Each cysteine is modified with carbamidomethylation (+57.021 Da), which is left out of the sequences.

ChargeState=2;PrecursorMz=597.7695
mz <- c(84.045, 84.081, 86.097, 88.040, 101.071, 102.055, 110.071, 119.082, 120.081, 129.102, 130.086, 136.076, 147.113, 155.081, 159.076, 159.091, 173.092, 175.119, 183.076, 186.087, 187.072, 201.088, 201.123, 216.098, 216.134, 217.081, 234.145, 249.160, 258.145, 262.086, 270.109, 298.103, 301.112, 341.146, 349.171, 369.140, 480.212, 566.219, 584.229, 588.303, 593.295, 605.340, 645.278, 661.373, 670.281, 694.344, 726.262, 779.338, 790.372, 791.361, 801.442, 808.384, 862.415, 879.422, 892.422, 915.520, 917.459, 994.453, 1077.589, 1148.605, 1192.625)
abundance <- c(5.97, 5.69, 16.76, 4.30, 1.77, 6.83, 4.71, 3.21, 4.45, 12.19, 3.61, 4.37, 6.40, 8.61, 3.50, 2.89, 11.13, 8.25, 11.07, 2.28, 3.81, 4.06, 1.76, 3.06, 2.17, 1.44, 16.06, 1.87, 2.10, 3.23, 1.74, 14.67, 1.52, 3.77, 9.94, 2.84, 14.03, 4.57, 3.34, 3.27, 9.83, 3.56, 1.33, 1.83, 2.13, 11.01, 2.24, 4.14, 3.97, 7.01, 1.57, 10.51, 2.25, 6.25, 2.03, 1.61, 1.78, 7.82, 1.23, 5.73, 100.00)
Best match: EADANTLMDSK, 0.99
Modified residues: none; Monoisotopic mass: 1193.5234 Da; Error: +0.9 ppm; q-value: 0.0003; Residues the ladder does not order: E1-A2
What each peak is:
ion	m/z
immonium E-H2O	84.05
immonium K-NH3	84.08
immonium L/I	86.10
immonium D	88.04
a1	102.06
y1-H2O	129.10
y1-NH3	130.09
y1	147.11
int AD-CO	159.08
a2	173.09
b2-H2O	183.08
int AN	186.09
int AD	187.07
b2	201.09
int NT	216.10
y2-H2O	216.13
y2	234.15
b3-H2O	298.10
int DAN	301.11
y3	349.17
b4-H2O	369.14
y4	480.21
b6-H2O	584.23
y5	593.30
y6	694.34
y7-H2O	790.37
y7-NH3	791.36
y7	808.38
y8	879.42
y9	994.45

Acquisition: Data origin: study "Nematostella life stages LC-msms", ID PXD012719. organism=Nematostella vectensis. Proteolytic enzyme: trypsin. Acquisition instrument: Q Exactive. These are deconvoluted peaks, so an ion of higher charge, the precursor included, can appear at its 1+ m/z.